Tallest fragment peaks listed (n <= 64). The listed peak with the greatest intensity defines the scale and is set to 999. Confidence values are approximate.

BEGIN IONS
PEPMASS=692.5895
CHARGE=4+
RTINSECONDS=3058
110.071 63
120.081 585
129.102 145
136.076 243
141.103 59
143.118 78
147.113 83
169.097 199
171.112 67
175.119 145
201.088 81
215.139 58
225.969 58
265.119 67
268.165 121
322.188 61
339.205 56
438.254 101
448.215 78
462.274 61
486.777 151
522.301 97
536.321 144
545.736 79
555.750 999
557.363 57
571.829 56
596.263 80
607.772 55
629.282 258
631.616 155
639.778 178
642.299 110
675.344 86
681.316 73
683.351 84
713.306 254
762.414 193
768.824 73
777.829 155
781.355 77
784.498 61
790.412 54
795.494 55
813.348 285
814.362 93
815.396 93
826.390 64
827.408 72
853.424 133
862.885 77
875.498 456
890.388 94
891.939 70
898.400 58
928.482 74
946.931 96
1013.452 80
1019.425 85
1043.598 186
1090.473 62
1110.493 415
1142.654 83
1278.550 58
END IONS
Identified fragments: immonium F at 120.081, b8 at 875.498, y15++ at 813.348, y13++ at 713.306, internal PA at 169.097, b7 at 762.414, b10 at 1043.598, y12++ at 639.778, y18+++ at 631.616, y14++ at 777.829, b9++ at 486.777, y1 at 175.119, b5 at 536.321, internal PAV at 268.165, y6 at 642.299, b8++ at 438.254, b10++ at 522.301, y18++ at 946.931, y8 at 890.388, y9 at 1019.425, b11 at 1142.654, internal AE at 201.088, y11++ at 596.263, y10++ at 545.736, internal AV-CO at 143.118, y4 at 448.215, y15-CH4SO++ at 781.355, y16++ at 862.885, y14-H2O++ at 768.824, internal AV at 171.112, immonium H at 110.071, y10 at 1090.473, b3 at 322.188, internal PA-CO at 141.103, y12 at 1278.550, y17++ at 898.400, internal LT at 215.139, internal PAVA at 339.205, b11++ at 571.829, y12-CH4SO++ at 607.772
Possible peptides:
* LAHLTPELPAVAEFSTAETM[Oxidation]GHSADR - 0.99
Mods: oxidation on M20
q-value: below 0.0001

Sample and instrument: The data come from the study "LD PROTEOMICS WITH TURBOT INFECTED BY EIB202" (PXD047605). Sample: Scophthalmus maximus. Experimental condition: material: liver lipid droplets; time: 48 hours post-injection; treatment: PBS injection (control). enzyme=trypsin. MS instrument: Q Exactive HF | fragmentation: HCD.